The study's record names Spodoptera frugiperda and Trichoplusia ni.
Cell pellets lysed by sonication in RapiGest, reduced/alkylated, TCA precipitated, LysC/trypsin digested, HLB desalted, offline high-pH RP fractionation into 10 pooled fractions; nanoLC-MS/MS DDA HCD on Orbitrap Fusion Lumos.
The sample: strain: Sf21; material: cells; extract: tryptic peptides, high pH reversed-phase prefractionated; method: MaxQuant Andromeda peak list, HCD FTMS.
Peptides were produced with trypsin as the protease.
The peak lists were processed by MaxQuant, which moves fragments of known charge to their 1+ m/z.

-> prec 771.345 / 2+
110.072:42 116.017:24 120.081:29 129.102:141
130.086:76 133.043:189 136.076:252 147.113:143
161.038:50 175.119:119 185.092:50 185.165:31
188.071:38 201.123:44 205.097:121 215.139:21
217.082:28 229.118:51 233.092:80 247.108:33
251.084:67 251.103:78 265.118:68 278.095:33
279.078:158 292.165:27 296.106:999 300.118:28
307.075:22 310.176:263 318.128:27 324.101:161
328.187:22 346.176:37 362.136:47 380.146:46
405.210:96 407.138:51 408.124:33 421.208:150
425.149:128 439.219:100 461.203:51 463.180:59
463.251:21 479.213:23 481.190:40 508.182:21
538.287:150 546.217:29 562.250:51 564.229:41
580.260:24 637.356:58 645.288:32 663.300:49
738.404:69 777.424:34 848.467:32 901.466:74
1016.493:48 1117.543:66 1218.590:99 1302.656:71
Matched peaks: 296.106 = a(2); 310.176 = y(2); 136.076 = Y immonium; 133.043 = a(1); 324.101 = b(2); 421.208 = y(3)-H2O; 538.287 = y(4); 147.113 = y(1); 129.102 = y(1)-H2O; 425.149 = b(3); 439.219 = y(3); 1218.590 = y(10); 130.086 = y(1)-NH3; 901.466 = y(7); 738.404 = y(6); 265.118 = internal YT; 1117.543 = y(9); 637.356 = y(5); 407.138 = b(3)-H2O; 229.118 = internal VE; 1016.493 = y(8); 362.136 = internal TDY-H2O; 380.146 = internal TDY; 201.123 = internal TV; 481.190 = internal YTTD; 247.108 = internal YT-H2O; 300.118 = internal TTD-H2O; 217.082 = internal TD; 318.128 = internal TTD; 292.165 = y(2)-H2O; 479.213 = internal DYTV; 328.187 = internal VVE; 508.182 = b(4)-H2O
Best hit: C[Carbamidomethyl]YTTDYTVVEYK - 99%
Mods: carbamidomethylation on C1
Intensity explained: 70%
Bond coverage: 10 of 11
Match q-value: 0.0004
Measured neutral mass: 1540.675 Da
Stretches of unproven order: C1-Y2